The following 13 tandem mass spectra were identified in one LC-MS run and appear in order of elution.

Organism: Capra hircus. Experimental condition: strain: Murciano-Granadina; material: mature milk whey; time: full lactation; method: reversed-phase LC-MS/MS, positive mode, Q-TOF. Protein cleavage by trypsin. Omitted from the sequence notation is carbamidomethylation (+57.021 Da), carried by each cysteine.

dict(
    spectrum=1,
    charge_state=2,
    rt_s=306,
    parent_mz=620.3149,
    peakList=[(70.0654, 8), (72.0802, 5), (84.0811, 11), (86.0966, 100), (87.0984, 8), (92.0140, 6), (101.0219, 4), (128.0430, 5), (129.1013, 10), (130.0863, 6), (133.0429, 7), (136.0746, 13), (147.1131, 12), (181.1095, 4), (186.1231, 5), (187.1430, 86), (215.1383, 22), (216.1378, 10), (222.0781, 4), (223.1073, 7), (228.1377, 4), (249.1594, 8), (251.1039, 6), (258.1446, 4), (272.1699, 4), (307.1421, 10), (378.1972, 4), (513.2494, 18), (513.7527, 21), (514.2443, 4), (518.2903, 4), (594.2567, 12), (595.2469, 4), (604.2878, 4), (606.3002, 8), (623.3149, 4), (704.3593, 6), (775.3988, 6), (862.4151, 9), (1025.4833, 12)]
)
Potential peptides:
  TIYSAADNKEK (99%)
Matched intensity: 75% | Backbone bonds with an ion: 6 of 10 | Order taken from the database: T1-I2, A6-D7, N8-E10
Peak annotations:
84.0811: imm(K-NH3)
86.0966: imm(L/I)
87.0984: imm(L/I) isotope
129.1013: y1-H2O+
130.0863: y1-NH3+
136.0746: imm(Y)
147.1131: y1+
187.1430: a2+
215.1383: b2+
223.1073: int. YS-CO
251.1039: int. YS
258.1446: y2-H2O+
378.1972: b3+
513.2494: y9++
513.7527: y9++ isotope
518.2903: y4+
704.3593: y6+
775.3988: y7+
862.4151: y8+
1025.4833: y9+

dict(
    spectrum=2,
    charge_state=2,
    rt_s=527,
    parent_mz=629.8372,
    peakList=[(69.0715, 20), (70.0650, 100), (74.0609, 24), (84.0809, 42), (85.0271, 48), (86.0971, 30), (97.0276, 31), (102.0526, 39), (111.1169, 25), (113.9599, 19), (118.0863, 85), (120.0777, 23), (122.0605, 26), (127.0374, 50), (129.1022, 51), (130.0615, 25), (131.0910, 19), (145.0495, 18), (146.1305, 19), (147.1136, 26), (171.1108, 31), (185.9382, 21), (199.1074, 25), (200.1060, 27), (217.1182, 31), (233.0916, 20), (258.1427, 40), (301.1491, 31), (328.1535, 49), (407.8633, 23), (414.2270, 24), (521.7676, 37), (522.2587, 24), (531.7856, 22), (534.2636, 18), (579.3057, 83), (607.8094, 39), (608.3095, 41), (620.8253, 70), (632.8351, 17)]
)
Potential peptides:
  TPEVDKEALEK (85%)
  anything else (15%)
Matched intensity: 45% | Backbone bonds with an ion: 4 of 10 | Order taken from the database: V4-E10
Peak annotations:
70.0650: imm(P)
74.0609: a1+
84.0809: imm(K-NH3)
86.0971: imm(L/I)
129.1022: y1-H2O+
147.1136: y1+
171.1108: a2+
199.1074: b2+
258.1427: y2-H2O+
328.1535: b3+
521.7676: y9-H2O++
522.2587: y9-NH3++
579.3057: y10++
620.8253: prec-H2O++

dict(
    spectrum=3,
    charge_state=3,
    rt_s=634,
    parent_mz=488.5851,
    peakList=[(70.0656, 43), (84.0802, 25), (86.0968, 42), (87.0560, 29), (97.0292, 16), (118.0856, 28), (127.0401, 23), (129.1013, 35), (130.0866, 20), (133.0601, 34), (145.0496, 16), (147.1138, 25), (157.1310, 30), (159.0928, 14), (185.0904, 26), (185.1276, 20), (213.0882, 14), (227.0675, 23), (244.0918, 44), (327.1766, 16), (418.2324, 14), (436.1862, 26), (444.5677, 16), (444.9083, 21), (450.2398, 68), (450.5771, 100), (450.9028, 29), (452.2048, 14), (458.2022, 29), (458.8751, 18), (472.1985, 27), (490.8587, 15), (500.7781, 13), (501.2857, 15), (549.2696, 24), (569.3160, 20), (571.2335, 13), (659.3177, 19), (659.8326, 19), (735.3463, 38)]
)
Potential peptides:
  DPNHFRPAGLPDK (90%)
Matched intensity: 28% | Backbone bonds with an ion: 3 of 12 | Order taken from the database: D1-P2, H4-D12
Peak annotations:
70.0656: imm(P)
84.0802: imm(K-NH3)
86.0968: imm(L/I)
87.0560: imm(N)
129.1013: y1-H2O+
130.0866: y1-NH3+
147.1138: y1+
185.0904: a2+
213.0882: b2+
569.3160: y10++
659.3177: b12++

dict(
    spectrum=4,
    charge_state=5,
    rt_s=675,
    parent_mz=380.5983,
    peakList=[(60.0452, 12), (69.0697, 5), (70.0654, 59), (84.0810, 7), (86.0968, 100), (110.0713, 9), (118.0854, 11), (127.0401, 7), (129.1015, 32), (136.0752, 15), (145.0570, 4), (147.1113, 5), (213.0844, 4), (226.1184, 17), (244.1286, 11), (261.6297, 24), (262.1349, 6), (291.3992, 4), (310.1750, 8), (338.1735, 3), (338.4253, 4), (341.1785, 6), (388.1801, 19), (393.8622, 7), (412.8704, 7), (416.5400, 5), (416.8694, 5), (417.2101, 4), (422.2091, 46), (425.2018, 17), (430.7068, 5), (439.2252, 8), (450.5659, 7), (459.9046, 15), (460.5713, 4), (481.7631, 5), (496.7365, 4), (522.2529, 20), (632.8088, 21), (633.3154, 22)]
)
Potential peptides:
  SGKDPNHFRPAGLPDKY (90%)
Matched intensity: 76% | Backbone bonds with an ion: 5 of 16 | Order taken from the database: S1-D4, P5-G12, K16-Y17
Peak annotations:
60.0452: a1+
70.0654: imm(P)
84.0810: imm(K-NH3)
86.0968: imm(L/I)
110.0713: imm(H)
136.0752: imm(Y)
213.0844: int. DP
226.1184: int. PAG
244.1286: int. KD
261.6297: y4++
310.1750: y2+
338.1735: y6-NH3++
341.1785: int. KDP
388.1801: b4+
422.2091: b12+++
425.2018: y3+
459.9046: b13+++
522.2529: y4+
632.8088: b12++
633.3154: b12++ isotope

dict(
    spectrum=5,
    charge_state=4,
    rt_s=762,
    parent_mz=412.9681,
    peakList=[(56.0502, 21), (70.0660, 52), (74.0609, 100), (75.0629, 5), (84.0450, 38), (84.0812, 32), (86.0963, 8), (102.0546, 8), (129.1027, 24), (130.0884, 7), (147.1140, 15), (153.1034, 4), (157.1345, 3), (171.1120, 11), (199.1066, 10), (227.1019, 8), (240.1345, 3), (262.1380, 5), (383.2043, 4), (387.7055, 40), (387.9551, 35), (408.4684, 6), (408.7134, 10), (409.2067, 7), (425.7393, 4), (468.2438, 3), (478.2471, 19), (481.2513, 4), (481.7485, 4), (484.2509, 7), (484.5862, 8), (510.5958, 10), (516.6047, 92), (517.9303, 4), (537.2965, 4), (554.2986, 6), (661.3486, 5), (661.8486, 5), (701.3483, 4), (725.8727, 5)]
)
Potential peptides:
  TPEVDKEALEKFDK (99%)
Matched intensity: 88% | Backbone bonds with an ion: 9 of 13 | Order taken from the database: V4-D5, K6-E7, A8-E10
Peak annotations:
70.0660: imm(P)
74.0609: y1++
84.0450: imm(E-H2O)
84.0812: imm(K-NH3)
86.0963: imm(L/I)
102.0546: imm(E)
129.1027: y1-H2O+
130.0884: y1-NH3+
147.1140: y1+
171.1120: a2+
199.1066: b2+
227.1019: int. PE
262.1380: y2+
387.7055: y13++++
387.9551: y13++++ isotope
408.4684: prec-H2O++++
408.7134: prec-NH3++++
409.2067: y3+
425.7393: y7++
481.2513: y8-H2O++
481.7485: y8-NH3++
484.2509: y12+++
484.5862: y12+++ isotope
516.6047: y13+++
537.2965: y4+
554.2986: y9++
661.3486: y11++
661.8486: y11++ isotope
725.8727: y12++

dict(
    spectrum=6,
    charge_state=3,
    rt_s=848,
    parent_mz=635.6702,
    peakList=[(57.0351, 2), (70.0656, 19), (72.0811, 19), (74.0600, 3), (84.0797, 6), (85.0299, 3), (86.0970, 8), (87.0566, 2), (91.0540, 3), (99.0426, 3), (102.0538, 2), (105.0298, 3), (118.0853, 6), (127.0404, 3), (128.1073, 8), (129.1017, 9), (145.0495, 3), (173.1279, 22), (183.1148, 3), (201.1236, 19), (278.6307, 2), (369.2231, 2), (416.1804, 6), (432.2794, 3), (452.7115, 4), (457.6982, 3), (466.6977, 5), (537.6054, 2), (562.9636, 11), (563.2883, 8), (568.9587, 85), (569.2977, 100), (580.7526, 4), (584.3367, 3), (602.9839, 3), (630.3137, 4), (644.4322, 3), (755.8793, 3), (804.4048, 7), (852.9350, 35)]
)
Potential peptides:
  VTPPGPHCGQTEVIATLK (90%)
Matched intensity: 79% | Backbone bonds with an ion: 6 of 17 | Order taken from the database: V1-T2, G5-E12, V13-I14, A15-L17
Peak annotations:
70.0656: imm(P)
72.0811: imm(V)
74.0600: y1++
84.0797: imm(K-NH3)
86.0970: imm(L/I)
102.0538: imm(E)
129.1017: y1-H2O+
173.1279: a2+
183.1148: b2-H2O+
201.1236: b2+
432.2794: y4+
568.9587: y16+++
569.2977: y16+++ isotope
644.4322: y6+
755.8793: y14++
804.4048: y15++
852.9350: y16++

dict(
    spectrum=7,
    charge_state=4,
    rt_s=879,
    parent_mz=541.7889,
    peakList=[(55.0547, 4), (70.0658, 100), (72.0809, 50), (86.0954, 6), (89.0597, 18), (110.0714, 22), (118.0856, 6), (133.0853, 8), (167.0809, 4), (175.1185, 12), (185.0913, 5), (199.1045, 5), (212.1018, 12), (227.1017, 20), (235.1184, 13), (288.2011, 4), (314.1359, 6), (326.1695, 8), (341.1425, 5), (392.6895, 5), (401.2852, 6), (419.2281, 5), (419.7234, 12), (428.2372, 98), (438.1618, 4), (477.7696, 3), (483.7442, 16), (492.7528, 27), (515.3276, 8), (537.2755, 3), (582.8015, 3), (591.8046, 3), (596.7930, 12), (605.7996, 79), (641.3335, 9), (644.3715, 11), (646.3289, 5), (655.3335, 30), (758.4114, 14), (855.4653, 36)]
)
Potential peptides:
  HPINHQGLSPEVPNENLLR (99%)
Matched intensity: 90% | Backbone bonds with an ion: 10 of 18 | Order taken from the database: H1-P2, I3-S9, P10-E11
Peak annotations:
70.0658: imm(P)
72.0809: imm(V)
86.0954: imm(L/I)
110.0714: imm(H)
167.0809: int. SP-H2O
175.1185: y1+
185.0913: int. SP
212.1018: int. PN
227.1017: int. PE
235.1184: b2+
288.2011: y2+
314.1359: int. SPE
326.1695: int. PEV
341.1425: int. PNE
401.2852: y3+
419.2281: y7-H2O++
419.7234: y7-NH3++
428.2372: y7++
477.7696: y8++
483.7442: b9-H2O++
492.7528: b9++
515.3276: y4+
596.7930: b11-H2O++
605.7996: b11++
644.3715: y5+
646.3289: b12-H2O++
655.3335: b12++
758.4114: y6+
855.4653: y7+

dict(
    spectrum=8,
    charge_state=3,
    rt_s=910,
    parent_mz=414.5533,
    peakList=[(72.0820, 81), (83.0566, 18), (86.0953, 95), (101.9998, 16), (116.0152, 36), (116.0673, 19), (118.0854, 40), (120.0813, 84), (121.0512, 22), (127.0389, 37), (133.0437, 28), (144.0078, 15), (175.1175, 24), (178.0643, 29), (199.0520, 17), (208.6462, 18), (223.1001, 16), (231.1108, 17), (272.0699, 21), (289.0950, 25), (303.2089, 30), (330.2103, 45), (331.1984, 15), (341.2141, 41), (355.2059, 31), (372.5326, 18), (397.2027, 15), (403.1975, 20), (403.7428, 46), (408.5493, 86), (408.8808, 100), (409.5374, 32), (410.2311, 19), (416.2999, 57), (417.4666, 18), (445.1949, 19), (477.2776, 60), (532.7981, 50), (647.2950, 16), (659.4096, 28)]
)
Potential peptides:
  CQFFSGVLKR (99%)
Matched intensity: 61% | Backbone bonds with an ion: 6 of 9 | Order taken from the database: C1-Q2, S5-V7
Peak annotations:
72.0820: imm(V)
86.0953: imm(L/I)
120.0813: imm(F)
133.0437: a1+
175.1175: y1+
272.0699: b2-NH3+
289.0950: b2+
303.2089: y2+
330.2103: y6++
403.7428: y7++
408.5493: prec-H2O+++
408.8808: prec-NH3+++
416.2999: y3+
477.2776: y8++
532.7981: y9-NH3++
659.4096: y6+

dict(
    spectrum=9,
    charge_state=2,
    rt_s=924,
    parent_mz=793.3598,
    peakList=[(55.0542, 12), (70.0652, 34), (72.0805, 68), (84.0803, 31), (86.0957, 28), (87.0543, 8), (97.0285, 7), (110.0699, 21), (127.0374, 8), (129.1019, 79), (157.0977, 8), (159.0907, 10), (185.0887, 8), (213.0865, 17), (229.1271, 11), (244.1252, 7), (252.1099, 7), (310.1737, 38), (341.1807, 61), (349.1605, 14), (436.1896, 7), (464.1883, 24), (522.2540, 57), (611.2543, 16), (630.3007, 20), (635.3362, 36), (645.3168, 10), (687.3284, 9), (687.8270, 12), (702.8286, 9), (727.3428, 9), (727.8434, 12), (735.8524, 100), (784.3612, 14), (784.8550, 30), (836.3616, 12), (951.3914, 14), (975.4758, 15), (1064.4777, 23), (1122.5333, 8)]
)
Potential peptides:
  DPNHFGPADLPDKY (90%)
Matched intensity: 76% | Backbone bonds with an ion: 10 of 13 | Order taken from the database: G6-A8, P11-D12
Peak annotations:
70.0652: imm(P)
84.0803: imm(K-NH3)
86.0957: imm(L/I)
87.0543: imm(N)
110.0699: imm(H)
185.0887: a2+
213.0865: b2+
252.1099: int. NH
310.1737: y2+
341.1807: int. PDK
349.1605: int. PNH
436.1896: a4+
464.1883: b4+
522.2540: y4+
611.2543: b5+
630.3007: y11++
635.3362: y5+
687.3284: y12++
687.8270: y12++ isotope
702.8286: b13++
727.3428: y13-NH3++
727.8434: y13-NH3++ isotope
735.8524: y13++
784.3612: prec-H2O++
784.8550: prec-NH3++
836.3616: b8+
951.3914: b9+
975.4758: y9+
1064.4777: b10+
1122.5333: y10+

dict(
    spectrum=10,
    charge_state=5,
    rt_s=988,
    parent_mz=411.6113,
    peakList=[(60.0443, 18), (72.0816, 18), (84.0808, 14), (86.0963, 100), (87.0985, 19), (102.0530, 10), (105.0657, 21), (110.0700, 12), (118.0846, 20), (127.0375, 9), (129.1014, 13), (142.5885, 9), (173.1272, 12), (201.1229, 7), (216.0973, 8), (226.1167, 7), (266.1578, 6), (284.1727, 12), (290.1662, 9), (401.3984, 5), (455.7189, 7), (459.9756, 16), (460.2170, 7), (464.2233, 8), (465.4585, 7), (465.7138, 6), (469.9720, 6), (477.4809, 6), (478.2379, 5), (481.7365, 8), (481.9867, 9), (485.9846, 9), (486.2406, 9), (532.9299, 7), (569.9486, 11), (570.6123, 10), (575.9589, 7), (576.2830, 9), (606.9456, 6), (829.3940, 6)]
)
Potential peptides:
  LSQEFHSLEDKLDLDHK (90%)
Matched intensity: 50% | Backbone bonds with an ion: 6 of 16 | Order taken from the database: L1-S2, F5-S7, L8-D10, K11-D15, H16-K17
Peak annotations:
60.0443: imm(S)
84.0808: imm(K-NH3)
86.0963: imm(L/I)
87.0985: imm(L/I) isotope
110.0700: imm(H)
129.1014: y1-H2O+
142.5885: y2++
173.1272: a2+
201.1229: b2+
284.1727: y2+
290.1662: y7+++
532.9299: y13+++
575.9589: y14+++
829.3940: b7+

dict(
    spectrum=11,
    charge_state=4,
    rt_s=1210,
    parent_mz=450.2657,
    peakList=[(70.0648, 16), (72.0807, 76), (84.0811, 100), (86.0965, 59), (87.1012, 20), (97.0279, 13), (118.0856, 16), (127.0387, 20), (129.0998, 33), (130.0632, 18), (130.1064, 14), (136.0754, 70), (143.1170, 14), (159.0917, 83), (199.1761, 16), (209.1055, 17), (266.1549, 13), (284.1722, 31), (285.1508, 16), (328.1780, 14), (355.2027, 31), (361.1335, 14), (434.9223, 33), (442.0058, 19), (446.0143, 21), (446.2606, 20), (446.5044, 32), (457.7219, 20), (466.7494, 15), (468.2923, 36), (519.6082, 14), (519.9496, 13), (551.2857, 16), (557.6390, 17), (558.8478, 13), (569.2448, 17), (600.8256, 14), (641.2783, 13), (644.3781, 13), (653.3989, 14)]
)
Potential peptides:
  KILDKVGINYWLAHK (90%)
Matched intensity: 58% | Backbone bonds with an ion: 5 of 14 | Order taken from the database: K1-K5, G7-W11, H14-K15
Peak annotations:
72.0807: imm(V)
84.0811: imm(K-NH3)
86.0965: imm(L/I)
129.0998: y1-H2O+
136.0754: imm(Y)
159.0917: imm(W)
284.1722: y2+
355.2027: y3+
446.0143: prec-NH3++++
446.2606: prec-NH3++++ isotope
457.7219: y7-NH3++
468.2923: y4+
551.2857: y9++
600.8256: y10++

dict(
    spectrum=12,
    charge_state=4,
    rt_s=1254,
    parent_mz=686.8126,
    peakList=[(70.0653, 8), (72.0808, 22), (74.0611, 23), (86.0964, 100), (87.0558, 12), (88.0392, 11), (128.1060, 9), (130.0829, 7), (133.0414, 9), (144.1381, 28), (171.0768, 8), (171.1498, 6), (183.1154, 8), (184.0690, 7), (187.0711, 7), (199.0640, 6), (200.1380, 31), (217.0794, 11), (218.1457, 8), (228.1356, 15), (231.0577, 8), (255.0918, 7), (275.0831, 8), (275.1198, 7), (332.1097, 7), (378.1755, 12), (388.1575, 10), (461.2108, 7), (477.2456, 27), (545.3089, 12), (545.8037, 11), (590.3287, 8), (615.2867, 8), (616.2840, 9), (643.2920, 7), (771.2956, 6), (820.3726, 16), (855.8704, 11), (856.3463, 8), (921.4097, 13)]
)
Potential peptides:
  NICNISCDKFLDDDLTDDIVCAK (90%)
Matched intensity: 69% | Backbone bonds with an ion: 11 of 22 | Order taken from the database: N1-I2, N4-I5, S6-D14
Peak annotations:
72.0808: imm(V)
74.0611: y1++
86.0964: imm(L/I)
87.0558: a1+
88.0392: imm(D)
130.0829: y1-NH3+
133.0414: imm(C(cam))
200.1380: a2+
217.0794: int. TD
218.1457: y2+
228.1356: b2+
231.0577: int. DD
378.1755: y3+
388.1575: b3+
461.2108: y8++
477.2456: y4+
590.3287: y5+
615.2867: b5+
820.3726: y7+
855.8704: b14++
921.4097: y8+

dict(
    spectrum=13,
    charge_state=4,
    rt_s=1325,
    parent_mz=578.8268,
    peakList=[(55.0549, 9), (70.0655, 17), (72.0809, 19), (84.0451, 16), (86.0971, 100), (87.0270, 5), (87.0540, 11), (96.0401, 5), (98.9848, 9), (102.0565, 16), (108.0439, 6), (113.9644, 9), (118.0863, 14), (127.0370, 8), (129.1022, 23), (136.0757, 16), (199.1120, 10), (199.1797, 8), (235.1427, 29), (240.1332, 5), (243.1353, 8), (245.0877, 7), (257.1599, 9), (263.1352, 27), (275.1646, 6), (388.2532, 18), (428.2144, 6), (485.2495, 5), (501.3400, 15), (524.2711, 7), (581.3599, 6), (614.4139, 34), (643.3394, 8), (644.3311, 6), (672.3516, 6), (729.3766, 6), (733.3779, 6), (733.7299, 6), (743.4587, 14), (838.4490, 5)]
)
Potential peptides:
  VYVEELKPTPEGNLEILLQK (90%)
Matched intensity: 68% | Backbone bonds with an ion: 8 of 19 | Order taken from the database: V1-Y2, V3-L6, K7-E11, G12-L14, Q19-K20
Peak annotations:
70.0655: imm(P)
72.0809: imm(V)
84.0451: imm(E-H2O)
86.0971: imm(L/I)
87.0540: imm(N)
129.1022: y1-H2O+
136.0757: imm(Y)
235.1427: a2+
257.1599: y2-H2O+
263.1352: b2+
275.1646: y2+
388.2532: y3+
501.3400: y4+
614.4139: y5+
643.3394: b11++
733.3779: b6+
743.4587: y6+